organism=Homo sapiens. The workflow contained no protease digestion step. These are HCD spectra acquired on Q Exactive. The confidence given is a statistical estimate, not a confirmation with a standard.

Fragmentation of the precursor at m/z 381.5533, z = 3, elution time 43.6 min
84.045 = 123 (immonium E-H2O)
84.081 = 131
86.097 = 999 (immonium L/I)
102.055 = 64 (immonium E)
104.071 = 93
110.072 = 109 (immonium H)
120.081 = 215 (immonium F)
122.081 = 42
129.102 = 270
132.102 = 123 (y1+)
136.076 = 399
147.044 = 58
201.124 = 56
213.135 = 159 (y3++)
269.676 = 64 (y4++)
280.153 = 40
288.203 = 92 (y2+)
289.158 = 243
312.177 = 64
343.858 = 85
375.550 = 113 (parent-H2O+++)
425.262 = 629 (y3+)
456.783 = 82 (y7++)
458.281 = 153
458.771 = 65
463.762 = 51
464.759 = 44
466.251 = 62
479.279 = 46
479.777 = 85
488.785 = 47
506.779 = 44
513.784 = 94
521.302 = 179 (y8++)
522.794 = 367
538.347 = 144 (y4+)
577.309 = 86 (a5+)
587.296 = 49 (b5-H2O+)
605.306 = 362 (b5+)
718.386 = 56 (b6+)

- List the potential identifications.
  TERAFIHRL
Est. probability: 0.99

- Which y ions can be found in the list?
  y1, y2, y3, y4, y7 and y8.

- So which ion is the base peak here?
  The peak at m/z 86.097 belongs to immonium L/I, i.e. the immonium ion of leucine or isoleucine.

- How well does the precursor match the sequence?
  Error in ppm: +2.1 (calculated m/z 381.5525).